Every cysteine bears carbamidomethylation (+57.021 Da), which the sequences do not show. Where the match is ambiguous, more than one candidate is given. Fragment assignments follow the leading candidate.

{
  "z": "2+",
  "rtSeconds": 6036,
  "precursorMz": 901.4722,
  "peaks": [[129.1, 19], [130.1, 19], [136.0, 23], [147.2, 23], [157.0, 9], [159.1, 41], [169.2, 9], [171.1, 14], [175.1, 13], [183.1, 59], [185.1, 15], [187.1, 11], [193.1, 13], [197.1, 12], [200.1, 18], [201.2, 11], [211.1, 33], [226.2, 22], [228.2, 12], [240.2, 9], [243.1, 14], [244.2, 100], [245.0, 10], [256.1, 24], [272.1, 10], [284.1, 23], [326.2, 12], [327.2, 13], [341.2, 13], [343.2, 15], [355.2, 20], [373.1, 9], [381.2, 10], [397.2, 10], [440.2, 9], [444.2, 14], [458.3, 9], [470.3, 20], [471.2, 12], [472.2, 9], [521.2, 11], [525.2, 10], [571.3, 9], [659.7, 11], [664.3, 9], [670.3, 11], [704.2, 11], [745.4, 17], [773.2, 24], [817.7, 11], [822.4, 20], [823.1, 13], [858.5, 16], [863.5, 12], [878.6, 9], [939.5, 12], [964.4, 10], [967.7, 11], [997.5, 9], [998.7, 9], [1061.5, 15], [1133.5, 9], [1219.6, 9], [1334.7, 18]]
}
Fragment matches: 147.2 [y1 +K]; 244.2 [y2 +P]; 343.2 [y3 +V]; 458.3 [y4 +D]; 571.3 [y5 +L]; 863.5 [y7 +YE]; 1061.5 [y9 +VV]; 1219.6 [y11 +GT]; 1334.7 [y12 +D]; 211.1 [b2 +LP]; 397.2 [b3 +W]; 939.5 [b9]; 129.1 [y1-18]; 226.2 [y2-18]; 193.1 [b2-18]; 822.4 [b8-18]; 183.1 [a2]; 440.2 [a4 or y4-18]; 136.0 [imm(Y)]; 159.1 [imm(W)]
Peptide: LPWADGTVVYELDVPK (0.99)
Mods: none
Precursor error: +0.0 ppm
Backbone bonds with an ion: 11 of 15
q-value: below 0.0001
Protein match: Putative S-adenosyl-L-methionine-dependent methyltransferase MSMEG_0614/MSMEI_0598 (MSMEG_0614, A0QQ37)
Organism: Mycolicibacterium smegmatis
Neutral mass: 1800.930 Da

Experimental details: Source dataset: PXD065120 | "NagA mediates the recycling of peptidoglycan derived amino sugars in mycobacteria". In terms of species, the sample is from Mycolicibacterium smegmatis. Recorded for this sample: material: whole cells; medium: Middlebrook 7H9; time: mid-exponential phase (OD600 0.8); genotype: nagA deletion mutant. The digestion used trypsin. The experiment used Orbitrap Fusion as its mass spectrometer. Fragment m/z values are accurate only to about 0.5.